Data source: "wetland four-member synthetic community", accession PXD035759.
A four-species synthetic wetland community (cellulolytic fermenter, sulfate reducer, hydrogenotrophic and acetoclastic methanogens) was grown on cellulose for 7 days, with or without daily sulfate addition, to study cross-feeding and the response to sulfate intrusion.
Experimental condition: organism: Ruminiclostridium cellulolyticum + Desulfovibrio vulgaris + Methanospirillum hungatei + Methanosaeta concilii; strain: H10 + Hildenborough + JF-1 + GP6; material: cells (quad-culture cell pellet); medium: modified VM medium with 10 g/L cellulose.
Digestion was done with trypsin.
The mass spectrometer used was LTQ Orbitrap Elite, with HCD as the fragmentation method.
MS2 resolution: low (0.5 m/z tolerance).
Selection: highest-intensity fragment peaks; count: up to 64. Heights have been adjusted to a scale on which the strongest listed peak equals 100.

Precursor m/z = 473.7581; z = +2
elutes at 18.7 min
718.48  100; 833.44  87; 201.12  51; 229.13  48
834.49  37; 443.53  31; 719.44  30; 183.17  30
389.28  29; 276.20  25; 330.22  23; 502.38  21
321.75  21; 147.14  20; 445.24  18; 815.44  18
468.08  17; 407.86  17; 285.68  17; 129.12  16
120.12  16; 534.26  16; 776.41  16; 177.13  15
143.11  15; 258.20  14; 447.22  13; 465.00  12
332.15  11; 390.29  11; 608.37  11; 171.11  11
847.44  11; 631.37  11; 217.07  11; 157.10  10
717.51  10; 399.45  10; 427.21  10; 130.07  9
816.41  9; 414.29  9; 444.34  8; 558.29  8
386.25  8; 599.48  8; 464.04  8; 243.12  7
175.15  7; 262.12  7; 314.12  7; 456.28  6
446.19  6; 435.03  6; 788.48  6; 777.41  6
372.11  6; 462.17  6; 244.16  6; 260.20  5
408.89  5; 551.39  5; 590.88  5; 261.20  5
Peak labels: y1 = 147.14, y2 = 276.20, y3 = 389.28, y4 = 502.38, y5 = 631.37, y6 = 718.48, y7 = 833.44, b2 = 229.13, b4 = 445.24, b5 = 558.29, y1-18 = 129.12, y2-18 = 258.20, y7-18 = 815.44, b4-18 = 427.21, a2 = 201.12, precursor-18(2+) = 465.00, b4 13C = 446.19, y6 13C = 719.44, y7 13C = 834.49
Best match: LDSEIIEK, probability 0.99
Precursor error: -0.2 ppm | Explained intensity: 53% | Backbone bonds with an ion: 7 of 7 | From protein: Membrane fusion protein (Ccel_0595, B8I752) | Location: 131-138 | Protein's organism: Ruminiclostridium cellulolyticum | Measured neutral mass: 945.502 Da | Residues whose order the peaks leave open: none